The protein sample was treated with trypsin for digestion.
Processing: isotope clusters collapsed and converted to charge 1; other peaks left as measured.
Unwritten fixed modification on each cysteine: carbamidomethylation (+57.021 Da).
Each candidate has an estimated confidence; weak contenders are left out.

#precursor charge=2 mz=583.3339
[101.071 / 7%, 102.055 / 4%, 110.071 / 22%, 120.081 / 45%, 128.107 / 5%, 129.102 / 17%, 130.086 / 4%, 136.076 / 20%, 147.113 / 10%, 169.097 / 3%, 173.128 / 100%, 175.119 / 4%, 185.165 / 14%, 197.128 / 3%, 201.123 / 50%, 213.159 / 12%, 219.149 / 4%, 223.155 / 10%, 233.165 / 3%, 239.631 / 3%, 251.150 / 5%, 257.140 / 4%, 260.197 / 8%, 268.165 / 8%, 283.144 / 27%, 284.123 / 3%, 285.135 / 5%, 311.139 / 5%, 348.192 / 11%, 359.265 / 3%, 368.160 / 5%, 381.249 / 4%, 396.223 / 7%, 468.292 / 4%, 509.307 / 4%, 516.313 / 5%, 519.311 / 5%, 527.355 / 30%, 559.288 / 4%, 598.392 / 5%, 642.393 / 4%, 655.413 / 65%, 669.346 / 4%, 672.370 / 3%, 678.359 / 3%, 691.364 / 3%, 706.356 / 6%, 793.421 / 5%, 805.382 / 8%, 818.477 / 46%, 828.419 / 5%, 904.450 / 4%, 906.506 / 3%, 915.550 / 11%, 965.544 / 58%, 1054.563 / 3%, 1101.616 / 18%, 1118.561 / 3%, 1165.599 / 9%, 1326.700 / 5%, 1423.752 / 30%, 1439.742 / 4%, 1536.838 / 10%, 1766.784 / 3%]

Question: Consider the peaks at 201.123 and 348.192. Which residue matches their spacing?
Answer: That is a gap of 147.069, so it matches phenylalanine (F) (residue mass 147.068).

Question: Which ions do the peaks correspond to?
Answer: 173.13 a2, 655.41 y7, 965.54 y9, 201.12 b2, 818.48 y8, 120.08 imm. F, 527.36 y5, 283.14 internal FY-CO, 136.08 imm. Y, 129.10 y1-H2O, 185.17 internal VI-CO, 213.16 internal VI, 348.19 b3, 147.11 y1, 268.17 internal PAV, 260.20 y2, 368.16 internal FYG, 598.39 y6, 311.14 internal FY, 130.09 y1-NH3, 381.25 internal PAVI, 169.10 internal AP, 359.27 y3

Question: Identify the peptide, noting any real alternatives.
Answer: TVFYGAPAVIK
Reliability: firm
Other contenders: -

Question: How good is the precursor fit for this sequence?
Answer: By calculation the m/z is 583.3344, which means an error of -0.9 ppm.

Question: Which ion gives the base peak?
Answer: The ion a2 accounts for m/z 173.128: the first 2 residues (TV), charge 1+, minus CO.

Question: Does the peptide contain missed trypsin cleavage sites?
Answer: No missed sites.